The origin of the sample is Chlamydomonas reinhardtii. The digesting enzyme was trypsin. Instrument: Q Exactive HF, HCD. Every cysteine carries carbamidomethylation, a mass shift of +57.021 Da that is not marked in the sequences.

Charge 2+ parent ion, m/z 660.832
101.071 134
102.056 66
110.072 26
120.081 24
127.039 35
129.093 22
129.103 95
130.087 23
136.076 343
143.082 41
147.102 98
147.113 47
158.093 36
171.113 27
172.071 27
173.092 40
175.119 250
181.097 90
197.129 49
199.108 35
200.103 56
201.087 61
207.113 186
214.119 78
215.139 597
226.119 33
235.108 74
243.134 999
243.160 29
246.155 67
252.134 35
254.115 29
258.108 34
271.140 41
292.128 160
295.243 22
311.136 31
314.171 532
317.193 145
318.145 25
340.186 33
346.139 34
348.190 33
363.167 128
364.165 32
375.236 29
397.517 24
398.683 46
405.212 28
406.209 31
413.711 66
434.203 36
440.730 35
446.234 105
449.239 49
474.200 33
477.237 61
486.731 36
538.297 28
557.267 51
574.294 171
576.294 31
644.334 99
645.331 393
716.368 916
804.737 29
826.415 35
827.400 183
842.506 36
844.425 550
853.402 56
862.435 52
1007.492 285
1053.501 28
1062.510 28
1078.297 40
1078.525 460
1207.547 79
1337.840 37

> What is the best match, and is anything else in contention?
LEAYQAAQEAAR (99%)

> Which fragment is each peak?
mz,ion
101.071,Imm-Q
102.056,Imm-E
136.076,Imm-Y
143.082,int AA
158.093,y1-17
173.092,int EA-28
175.119,y1
200.103,int QA
201.087,int EA
207.113,int AY-28
215.139,a2
235.108,int AY
243.134,b2
246.155,y2
258.108,int QE
271.140,int QAA
292.128,int YQ
314.171,b3
317.193,y3
363.167,int AYQ
413.711,y8-18^2
434.203,int AYQA
446.234,y4
449.239,a4
477.237,b4
557.267,y5-17
574.294,y5
645.331,y6
716.368,y7
826.415,y8-18
827.400,y8-17
844.425,y8
1007.492,y9
1078.525,y10